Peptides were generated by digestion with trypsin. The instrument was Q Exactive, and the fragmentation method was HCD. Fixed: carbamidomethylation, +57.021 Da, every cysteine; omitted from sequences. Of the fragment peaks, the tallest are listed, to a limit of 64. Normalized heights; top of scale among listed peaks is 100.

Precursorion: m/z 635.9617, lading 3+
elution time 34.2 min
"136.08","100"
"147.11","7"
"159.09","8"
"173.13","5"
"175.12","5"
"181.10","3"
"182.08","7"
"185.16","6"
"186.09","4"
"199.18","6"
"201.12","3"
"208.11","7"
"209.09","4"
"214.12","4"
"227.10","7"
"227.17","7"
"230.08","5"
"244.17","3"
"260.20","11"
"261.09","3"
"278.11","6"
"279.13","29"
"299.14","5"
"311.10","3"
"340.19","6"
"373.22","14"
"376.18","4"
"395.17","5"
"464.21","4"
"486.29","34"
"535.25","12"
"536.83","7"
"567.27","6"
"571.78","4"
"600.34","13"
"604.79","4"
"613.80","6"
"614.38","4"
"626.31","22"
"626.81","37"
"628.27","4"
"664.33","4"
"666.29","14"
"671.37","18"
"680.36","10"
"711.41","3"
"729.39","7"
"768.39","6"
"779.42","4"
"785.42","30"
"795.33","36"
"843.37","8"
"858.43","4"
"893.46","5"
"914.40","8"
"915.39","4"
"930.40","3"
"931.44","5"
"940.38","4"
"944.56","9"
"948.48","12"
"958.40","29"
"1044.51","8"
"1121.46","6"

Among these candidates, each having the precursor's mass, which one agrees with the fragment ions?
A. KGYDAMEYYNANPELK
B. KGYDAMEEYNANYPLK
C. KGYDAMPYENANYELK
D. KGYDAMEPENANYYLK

Final answer: A, KGYDAMEYYNANPELK.

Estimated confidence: 99%
Annotation:
Y immonium 136.08
y1 147.11
internal NA 186.09
internal PE-18 209.09
internal PE 227.10
y2 260.20
internal ME 261.09
internal YN 278.11
internal PEL 340.19
b4 464.21
y4 486.29
b5 535.25
y5 600.34
b6 666.29
y6 671.37
y7-17 768.39
y7 785.42
b7 795.33
a8 930.40
y8-17 931.44
b8-18 940.38
y8 948.48
b8 958.40
b9 1121.46
Probably mixed in: QPWEDQLPTR, charge 2, m/z 635.32; its peaks: y1 175.12, y3 373.22, y6 729.39, y7 858.43, y8 1044.51